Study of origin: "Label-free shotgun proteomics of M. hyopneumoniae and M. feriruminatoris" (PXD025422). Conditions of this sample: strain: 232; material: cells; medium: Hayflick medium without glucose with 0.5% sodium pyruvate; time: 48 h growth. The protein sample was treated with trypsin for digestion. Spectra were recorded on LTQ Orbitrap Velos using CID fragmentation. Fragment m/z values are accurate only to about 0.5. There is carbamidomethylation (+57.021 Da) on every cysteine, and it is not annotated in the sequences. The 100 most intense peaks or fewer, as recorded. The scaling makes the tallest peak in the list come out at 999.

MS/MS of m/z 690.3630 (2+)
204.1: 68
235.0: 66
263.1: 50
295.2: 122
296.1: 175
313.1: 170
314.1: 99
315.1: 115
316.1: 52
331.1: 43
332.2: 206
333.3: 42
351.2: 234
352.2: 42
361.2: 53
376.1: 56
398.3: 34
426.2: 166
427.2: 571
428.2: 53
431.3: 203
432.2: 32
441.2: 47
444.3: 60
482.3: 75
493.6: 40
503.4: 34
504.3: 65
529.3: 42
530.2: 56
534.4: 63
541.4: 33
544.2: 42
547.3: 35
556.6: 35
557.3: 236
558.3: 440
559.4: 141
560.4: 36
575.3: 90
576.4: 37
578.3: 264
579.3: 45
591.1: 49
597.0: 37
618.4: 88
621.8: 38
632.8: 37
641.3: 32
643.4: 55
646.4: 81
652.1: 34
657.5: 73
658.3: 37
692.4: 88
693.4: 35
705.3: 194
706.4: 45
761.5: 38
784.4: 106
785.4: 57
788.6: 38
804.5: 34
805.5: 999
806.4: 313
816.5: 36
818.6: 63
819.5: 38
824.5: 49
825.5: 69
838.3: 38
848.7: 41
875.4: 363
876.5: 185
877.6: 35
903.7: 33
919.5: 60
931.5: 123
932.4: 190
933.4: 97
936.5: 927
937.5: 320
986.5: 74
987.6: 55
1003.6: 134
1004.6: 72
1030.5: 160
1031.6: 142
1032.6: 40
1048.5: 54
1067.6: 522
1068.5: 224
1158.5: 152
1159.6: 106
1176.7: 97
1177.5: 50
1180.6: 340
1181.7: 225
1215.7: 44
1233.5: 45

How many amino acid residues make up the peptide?
Residues: 12.

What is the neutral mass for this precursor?
Result 1378.711 Da; calc: (m/z − 1.00728) × 2.

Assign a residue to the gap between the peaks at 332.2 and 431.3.
A difference of 99.1 is observed; it matches valine (V), residue mass 99.1.

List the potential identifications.
QALMMINFVQGK
Conf.: 99%

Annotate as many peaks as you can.
y2+ (204.1), b3-H2O+ (295.2), b3-NH3+ (296.1), b3+ (313.1), y3-NH3+ (315.1), y3+ (332.2), b4-H2O+ (426.2), b4-NH3+ (427.2), b4-NH3+ M+1 (428.2), y4+ (431.3), y4+ M+1 (432.2), b4+ (444.3), a5+ (547.3), b5-H2O+ (557.3), b5-NH3+ (558.3), b5-NH3+ M+1 (559.4), b5+ (575.3), b5+ M+1 (576.4), y5+ (578.3), y5+ M+1 (579.3), y6+ (692.4), y6+ M+1 (693.4), b7-H2O+ (784.4), y7+ (805.5), y7+ M+1 (806.4), y8-NH3+ (919.5), b8-H2O+ (931.5), b8-NH3+ (932.4), b8-NH3+ M+1 (933.4), y8+ (936.5), y8+ M+1 (937.5), b9-H2O+ (1030.5), b9+ (1048.5), y9+ (1067.6), y9+ M+1 (1068.5), b10-H2O+ (1158.5), b10+ (1176.7), b10+ M+1 (1177.5), y10+ (1180.6), y10+ M+1 (1181.7), b11-H2O+ (1215.7), b11+ (1233.5)

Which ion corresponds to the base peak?
The ion y7+ accounts for m/z 805.5: the last 7 residues (INFVQGK), charge 1+.

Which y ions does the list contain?
y2, y3, y4, y5, y6, y7, y8, y9 and y10.

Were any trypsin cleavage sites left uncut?
Zero missed sites.

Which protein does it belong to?
Alkaline amylopullulanas (mhp605, Q5ZZV2, Mesomycoplasma hyopneumoniae), residues 486 to 497.